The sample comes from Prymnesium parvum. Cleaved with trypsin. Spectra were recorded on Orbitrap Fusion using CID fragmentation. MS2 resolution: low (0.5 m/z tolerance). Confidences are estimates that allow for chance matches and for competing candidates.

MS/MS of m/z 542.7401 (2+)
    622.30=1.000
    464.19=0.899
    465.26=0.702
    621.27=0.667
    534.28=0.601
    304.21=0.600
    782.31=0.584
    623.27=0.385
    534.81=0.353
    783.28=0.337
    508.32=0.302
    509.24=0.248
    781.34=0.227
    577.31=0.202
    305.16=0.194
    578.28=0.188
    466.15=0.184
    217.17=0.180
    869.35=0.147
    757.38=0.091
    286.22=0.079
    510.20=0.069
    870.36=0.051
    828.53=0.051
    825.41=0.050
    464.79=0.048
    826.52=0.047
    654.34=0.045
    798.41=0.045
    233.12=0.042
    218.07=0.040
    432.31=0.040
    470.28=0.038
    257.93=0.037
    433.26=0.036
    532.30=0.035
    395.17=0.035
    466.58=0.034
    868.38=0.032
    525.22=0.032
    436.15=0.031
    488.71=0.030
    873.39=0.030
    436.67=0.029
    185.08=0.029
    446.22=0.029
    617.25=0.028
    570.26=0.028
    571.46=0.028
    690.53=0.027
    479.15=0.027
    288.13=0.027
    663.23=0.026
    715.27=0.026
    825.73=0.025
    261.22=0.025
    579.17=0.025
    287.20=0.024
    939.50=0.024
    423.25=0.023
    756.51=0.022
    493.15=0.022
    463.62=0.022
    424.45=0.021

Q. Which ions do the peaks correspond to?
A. y2 = 217.17, y3-H2O = 286.22, y3 = 304.21, b3 = 395.17, y4-H2O = 446.22, y4 = 464.19, b4 = 508.32, y5 = 577.31, b5 = 621.27, b6 = 781.34, b7 = 868.38

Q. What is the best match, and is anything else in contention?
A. YC[+57.0215]ALIC[+57.0215]SPT - high, 99%